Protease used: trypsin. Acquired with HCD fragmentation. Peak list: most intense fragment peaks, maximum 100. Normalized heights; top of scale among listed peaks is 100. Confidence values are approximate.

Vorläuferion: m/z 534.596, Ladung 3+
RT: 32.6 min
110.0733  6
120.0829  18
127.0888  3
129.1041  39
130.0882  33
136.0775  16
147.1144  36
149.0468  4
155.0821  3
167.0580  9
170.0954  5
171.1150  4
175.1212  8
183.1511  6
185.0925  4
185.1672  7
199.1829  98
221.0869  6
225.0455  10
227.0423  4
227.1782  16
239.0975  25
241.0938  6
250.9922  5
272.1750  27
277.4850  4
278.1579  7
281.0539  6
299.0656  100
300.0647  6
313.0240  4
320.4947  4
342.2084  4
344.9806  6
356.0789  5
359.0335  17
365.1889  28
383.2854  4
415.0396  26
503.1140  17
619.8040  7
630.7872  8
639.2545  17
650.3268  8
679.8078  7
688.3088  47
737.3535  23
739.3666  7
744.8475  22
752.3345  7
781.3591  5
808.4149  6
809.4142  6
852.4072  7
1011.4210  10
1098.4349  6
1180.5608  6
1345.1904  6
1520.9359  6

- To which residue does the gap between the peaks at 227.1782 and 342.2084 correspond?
  Peak-to-peak difference 115.0302; matches aspartate (D), residue mass 115.0269.

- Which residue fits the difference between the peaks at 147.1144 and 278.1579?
  The residue matching the gap of 131.0435 is methionine (M), residue mass 131.0405.

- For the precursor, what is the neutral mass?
  By the relation M = (m/z − 1.00728) × 3, M is 1600.766 Da.

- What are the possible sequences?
  - LLDDRHDSGLDSMK 0.99

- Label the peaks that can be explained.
  110.0733	H immonium
129.1041	y1-H2O
130.0882	y1-NH3
147.1144	y1
199.1829	a2
227.1782	b2
278.1579	y2
342.2084	b3
365.1889	y3
630.7872	y11++
650.3268	y6
688.3088	y12++
737.3535	y7
744.8475	y13++

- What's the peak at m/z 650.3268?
  You are looking at y6 at m/z 650.3268, which corresponds to the last 6 residues (GLDSMK), charge 1+.